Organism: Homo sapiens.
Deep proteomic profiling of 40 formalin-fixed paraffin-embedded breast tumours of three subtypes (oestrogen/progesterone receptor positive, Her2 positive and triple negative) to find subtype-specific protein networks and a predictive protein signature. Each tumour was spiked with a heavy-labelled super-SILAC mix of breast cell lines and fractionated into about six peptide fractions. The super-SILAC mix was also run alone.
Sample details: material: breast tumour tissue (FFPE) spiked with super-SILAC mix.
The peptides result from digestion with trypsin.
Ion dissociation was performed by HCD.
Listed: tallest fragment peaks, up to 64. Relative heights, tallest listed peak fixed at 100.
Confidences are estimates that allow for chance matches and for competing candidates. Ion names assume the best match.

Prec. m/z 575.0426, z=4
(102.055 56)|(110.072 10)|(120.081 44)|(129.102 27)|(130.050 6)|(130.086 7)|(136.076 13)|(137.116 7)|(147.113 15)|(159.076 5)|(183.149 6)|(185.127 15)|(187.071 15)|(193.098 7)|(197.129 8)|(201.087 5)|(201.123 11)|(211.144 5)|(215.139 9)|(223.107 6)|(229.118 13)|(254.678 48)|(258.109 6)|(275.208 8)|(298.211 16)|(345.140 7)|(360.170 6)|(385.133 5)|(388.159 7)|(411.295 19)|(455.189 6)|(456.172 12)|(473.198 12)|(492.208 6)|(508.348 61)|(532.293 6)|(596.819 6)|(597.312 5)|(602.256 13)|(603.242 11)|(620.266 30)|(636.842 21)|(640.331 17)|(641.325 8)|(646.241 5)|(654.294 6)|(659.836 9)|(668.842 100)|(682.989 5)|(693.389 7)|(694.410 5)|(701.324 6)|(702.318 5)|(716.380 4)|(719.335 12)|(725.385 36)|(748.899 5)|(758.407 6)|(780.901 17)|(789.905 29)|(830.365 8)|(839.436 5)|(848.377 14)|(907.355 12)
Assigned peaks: {"147.113": "y1 +K", "275.208": "y2 +K", "532.293": "y9 2+", "596.819": "y10 2+ +E", "640.331": "y11 2+ +S", "668.842": "y12 2+ +G", "725.385": "y13 2+ +L", "789.905": "y14 2+ +E", "839.436": "y15 2+ +V", "473.198": "b5", "620.266": "b6 +F", "719.335": "b7 +V", "848.377": "b8 +E", "129.102": "y1-H2O", "130.086": "y1-NH3", "636.842": "y12-CH4SO 2+", "659.836": "y12-H2O 2+", "693.389": "y13-CH4SO 2+", "716.380": "y13-H2O 2+", "780.901": "y14-H2O 2+", "385.133": "b4-NH3", "455.189": "b5-H2O", "456.172": "b5-NH3", "602.256": "b6-H2O", "603.242": "b6-NH3", "701.324": "b7-H2O", "830.365": "b8-H2O", "159.076": "internal-GE-CO", "185.127": "internal-AL", "187.071": "internal-GE", "201.087": "internal-EA", "201.123": "internal-VE-CO", "229.118": "internal-VE", "258.109": "internal-GEA", "345.140": "internal-SGEA", "102.055": "immonium E", "120.081": "immonium F"}
Match: QSGEAFVELGSEDDVKM(+15.99)ALKK
Match confidence: 0.99
Modifications: oxidation on M17; Calculated mass: 2296.1257 Da; Share of listed intensity explained: 67%; Source protein: Heterogeneous nuclear ribonucleoprotein F (HNRNPF, P52597); Location: 53-73